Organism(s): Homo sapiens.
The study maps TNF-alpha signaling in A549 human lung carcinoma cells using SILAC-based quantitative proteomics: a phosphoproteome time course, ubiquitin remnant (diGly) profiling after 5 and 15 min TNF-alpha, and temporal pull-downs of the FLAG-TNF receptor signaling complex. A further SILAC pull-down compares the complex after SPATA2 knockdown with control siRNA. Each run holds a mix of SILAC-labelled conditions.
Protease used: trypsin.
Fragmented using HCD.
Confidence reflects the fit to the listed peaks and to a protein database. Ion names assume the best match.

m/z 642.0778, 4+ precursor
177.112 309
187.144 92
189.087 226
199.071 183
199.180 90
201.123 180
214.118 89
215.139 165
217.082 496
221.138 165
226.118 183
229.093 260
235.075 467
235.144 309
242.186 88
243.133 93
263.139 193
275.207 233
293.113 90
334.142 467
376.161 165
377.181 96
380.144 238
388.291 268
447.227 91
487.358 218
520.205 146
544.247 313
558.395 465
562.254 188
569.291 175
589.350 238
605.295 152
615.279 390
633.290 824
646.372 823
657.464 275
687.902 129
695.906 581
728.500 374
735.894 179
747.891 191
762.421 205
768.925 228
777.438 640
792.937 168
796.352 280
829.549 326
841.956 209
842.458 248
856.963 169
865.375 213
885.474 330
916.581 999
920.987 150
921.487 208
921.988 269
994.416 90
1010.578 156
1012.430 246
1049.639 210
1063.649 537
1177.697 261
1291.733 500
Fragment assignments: 189.087 is int(ST), 199.071 is int(SE-H2O), 214.118 is int(VN), 217.082 is int(SE), 229.093 is int(NN), 235.075 is b2, 235.144 is int(YV-CO), 242.186 is int(LK), 263.139 is int(YV), 275.207 is y2, 293.113 is int(EY), 334.142 is b3, 376.161 is int(NNF), 377.181 is int(YVN), 380.144 is int(YSE), 388.291 is y3, 447.227 is b4, 487.358 is y4, 544.247 is b5-H2O, 558.395 is y5, 562.254 is b5, 569.291 is b6-CH4SO, 589.350 is y11++, 605.295 is a6, 615.279 is b6-H2O, 633.290 is b6, 646.372 is y12++, 657.464 is y6, 695.906 is y13++, 728.500 is y7, 768.925 is y14-NH3++, 777.438 is y14++, 796.352 is b7, 829.549 is y8, 841.956 is y15++, 842.458 is y15++ isotope, 865.375 is b8-H2O, 885.474 is y16++, 916.581 is y9, 994.416 is b9-H2O, 1012.430 is b9, 1063.649 is y10, 1177.697 is y11, 1291.733 is y12
Possible identities:
  SM(+15.99)VLDAYSEYVNNFSTAVAVLKK (prob. 99%)
Monoisotopic mass: 2564.2832 Da
Share of listed intensity explained: 80%